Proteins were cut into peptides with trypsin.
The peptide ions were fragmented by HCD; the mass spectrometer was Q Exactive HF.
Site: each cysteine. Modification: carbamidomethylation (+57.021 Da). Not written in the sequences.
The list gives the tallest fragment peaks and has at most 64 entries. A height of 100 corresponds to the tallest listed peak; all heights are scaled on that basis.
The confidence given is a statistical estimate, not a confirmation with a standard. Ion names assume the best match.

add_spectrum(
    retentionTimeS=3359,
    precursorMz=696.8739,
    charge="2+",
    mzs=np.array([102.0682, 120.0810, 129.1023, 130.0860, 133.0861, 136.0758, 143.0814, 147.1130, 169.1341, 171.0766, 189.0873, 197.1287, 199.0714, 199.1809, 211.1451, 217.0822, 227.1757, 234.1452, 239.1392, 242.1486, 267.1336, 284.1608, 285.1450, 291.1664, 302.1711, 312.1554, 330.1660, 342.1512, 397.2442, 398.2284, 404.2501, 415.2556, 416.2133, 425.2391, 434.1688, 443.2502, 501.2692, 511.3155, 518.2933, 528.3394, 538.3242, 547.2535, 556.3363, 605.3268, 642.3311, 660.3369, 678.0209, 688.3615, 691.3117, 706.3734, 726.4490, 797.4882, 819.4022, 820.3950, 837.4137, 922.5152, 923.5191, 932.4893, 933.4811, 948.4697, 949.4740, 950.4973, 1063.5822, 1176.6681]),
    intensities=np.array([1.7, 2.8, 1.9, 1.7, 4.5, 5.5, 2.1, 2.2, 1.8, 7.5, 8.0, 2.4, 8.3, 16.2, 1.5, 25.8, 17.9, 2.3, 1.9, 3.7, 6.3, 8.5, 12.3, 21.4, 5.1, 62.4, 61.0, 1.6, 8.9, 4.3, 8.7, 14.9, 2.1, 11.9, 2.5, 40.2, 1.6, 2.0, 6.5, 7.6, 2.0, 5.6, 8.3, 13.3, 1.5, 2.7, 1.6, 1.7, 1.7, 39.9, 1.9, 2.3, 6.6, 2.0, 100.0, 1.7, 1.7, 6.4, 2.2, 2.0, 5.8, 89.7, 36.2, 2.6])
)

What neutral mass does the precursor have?
1391.733 Da, calculated as (m/z − 1.00728) × 2.

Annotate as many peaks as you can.
y_1 +K at 147.1130, y_2 +S at 234.1452, y_3 +G at 291.1664, y_4 +I at 404.2501, y_5 +N at 518.2933, y_6 +S at 605.3268, y_7 +T at 706.3734, y_8 +M at 837.4137, y_9 +I at 950.4973, y_10 +L at 1063.5822, y_11 +L at 1176.6681, b_2 +N[Deamidated]T at 217.0822, b_3 +L at 330.1660, b_4 +L at 443.2502, b_5 +I at 556.3363, y_1-H2O at 129.1023, y_1-NH3 at 130.0860, y_5-NH3 at 501.2692, y_8-H2O at 819.4022, y_8-NH3 at 820.3950, y_9-H2O at 932.4893, b_2-H2O at 199.0714, b_3-H2O at 312.1554, b_4-H2O at 425.2391, b_5-H2O at 538.3242, a_2 at 189.0873, a_3 at 302.1711, a_4 at 415.2556, a_5 at 528.3394, precursor-NH3²⁺ at 688.3615, int LL-CO at 199.1809, int LL at 227.1757, int TSNI at 416.2133, int MTSN at 434.1688

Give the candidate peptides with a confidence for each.
N[Deamidated]TLLIMTSNIGSK
Assignment confidence: secure

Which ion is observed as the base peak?
The identity of the m/z 837.4137 peak is y_8: the last 8 residues (MTSNIGSK), charge 1+.

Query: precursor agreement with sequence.
The calculated value is m/z 696.8738, and the resulting error is +0.2 ppm.

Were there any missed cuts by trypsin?
Zero missed sites.